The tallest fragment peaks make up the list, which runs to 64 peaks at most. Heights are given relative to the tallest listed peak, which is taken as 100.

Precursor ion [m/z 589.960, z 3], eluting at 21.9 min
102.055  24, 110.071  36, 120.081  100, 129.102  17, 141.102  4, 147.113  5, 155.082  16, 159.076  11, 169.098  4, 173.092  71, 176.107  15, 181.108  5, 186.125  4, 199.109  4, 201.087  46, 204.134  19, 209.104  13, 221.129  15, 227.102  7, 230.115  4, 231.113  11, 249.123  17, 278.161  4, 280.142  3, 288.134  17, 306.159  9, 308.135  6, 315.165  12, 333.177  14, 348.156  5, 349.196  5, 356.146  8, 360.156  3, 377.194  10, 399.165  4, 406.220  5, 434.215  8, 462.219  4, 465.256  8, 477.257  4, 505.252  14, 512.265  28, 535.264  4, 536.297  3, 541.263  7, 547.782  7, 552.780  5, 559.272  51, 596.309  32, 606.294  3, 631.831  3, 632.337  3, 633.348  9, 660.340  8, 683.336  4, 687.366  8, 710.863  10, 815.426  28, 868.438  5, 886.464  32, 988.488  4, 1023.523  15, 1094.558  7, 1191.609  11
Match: AEFTGAPAHAGAKPEEGK
Reliability: near certain, 99%
Modifications: none
Molecular formula: C77H118N22O26
Intensity explained: 85%
Backbone bonds with an ion: 15 of 17
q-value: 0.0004
Neutral mass: 1766.858 Da
Order taken from the database: A1-E2, G11-A12
Annotated peaks:
mz,ion
102.055,E immonium
110.071,H immonium
120.081,F immonium
129.102,y1-H2O
141.102,int AP-CO
147.113,y1
159.076,int TG
169.098,int AP
173.092,a2
181.108,int AH-CO
186.125,y2-H2O
199.109,int PE-CO
201.087,b2
204.134,y2
209.104,int AH
221.129,int FT-CO
227.102,int PE
230.115,int TGA
231.113,int FT-H2O
249.123,int FT
280.142,y5 2+
315.165,y3-H2O
333.177,y3
348.156,b3
356.146,int PEE
377.194,int APAH
434.215,int PAHAG
462.219,y4
505.252,int PAHAGA
512.265,y10 2+
541.263,b12 2+
547.782,y11 2+
559.272,y5
596.309,y12 2+
631.831,y13 2+
632.337,y13 2+ isotope
660.340,y14 2+
687.366,y6
710.863,y15 2+
815.426,y8
886.464,y9
1023.523,y10
1094.558,y11
1191.609,y12

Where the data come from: The sample was taken from Haloferax volcanii. The sample: material: cytoplasmic extract, nickel affinity eluate; extract: His6-tag co-affinity isolation, tryptic digest. Protease used: trypsin. The measurements used LTQ Orbitrap Velos as the mass spectrometer and HCD for fragmentation.